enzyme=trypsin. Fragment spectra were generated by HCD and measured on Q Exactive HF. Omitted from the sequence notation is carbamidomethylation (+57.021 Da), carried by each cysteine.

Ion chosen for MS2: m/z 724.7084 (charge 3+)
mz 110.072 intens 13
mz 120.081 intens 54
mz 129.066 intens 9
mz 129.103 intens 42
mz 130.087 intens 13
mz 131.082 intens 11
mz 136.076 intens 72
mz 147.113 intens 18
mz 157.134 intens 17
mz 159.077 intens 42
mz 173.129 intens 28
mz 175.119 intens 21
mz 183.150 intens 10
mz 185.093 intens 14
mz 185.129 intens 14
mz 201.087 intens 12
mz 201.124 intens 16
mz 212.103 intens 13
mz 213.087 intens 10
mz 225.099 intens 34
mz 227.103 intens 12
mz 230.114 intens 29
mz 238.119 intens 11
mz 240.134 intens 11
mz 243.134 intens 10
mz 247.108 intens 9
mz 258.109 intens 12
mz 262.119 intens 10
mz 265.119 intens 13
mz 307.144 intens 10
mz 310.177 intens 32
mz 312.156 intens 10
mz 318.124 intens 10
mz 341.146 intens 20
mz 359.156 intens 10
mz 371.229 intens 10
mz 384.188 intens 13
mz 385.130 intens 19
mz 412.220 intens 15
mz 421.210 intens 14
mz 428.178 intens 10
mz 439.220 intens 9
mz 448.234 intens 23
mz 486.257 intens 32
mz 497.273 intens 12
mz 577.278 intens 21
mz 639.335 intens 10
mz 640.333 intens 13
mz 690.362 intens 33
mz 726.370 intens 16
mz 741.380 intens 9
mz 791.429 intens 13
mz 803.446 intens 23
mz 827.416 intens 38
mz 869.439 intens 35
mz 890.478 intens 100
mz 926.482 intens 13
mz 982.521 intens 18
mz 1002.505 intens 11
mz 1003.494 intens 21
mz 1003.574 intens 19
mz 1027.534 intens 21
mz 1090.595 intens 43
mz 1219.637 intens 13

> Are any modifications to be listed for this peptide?
No modification to report.

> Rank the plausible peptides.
{"KEIDPGTQLYTVTSSLEYK": 0.99}

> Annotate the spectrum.
y1-H2O	129.103
y1-NH3	130.087
immonium Y	136.076
y1	147.113
b2-H2O	240.134
y2	310.177
b6-NH3^2	312.156
b3	371.229
int(PGTQ)	384.188
y3-H2O	421.210
y3	439.220
b4	486.257
int(PGTQL)	497.273
y5	639.335
b6	640.333
y6	726.370
b7	741.380
y7	827.416
b8	869.439
y8	926.482
b9	982.521
y9	1027.534

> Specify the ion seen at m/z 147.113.
The peak at m/z 147.113 is y1: the last residue (K), charge 1+.

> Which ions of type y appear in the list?
y1, y2, y3, y5, y6, y7, y8 and y9.

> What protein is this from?
CD166 antigen (Alcam, Q61490), residues 190 to 208.

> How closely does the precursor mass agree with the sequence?
The mass error is +1.7 ppm, as the calculated m/z is 724.7072.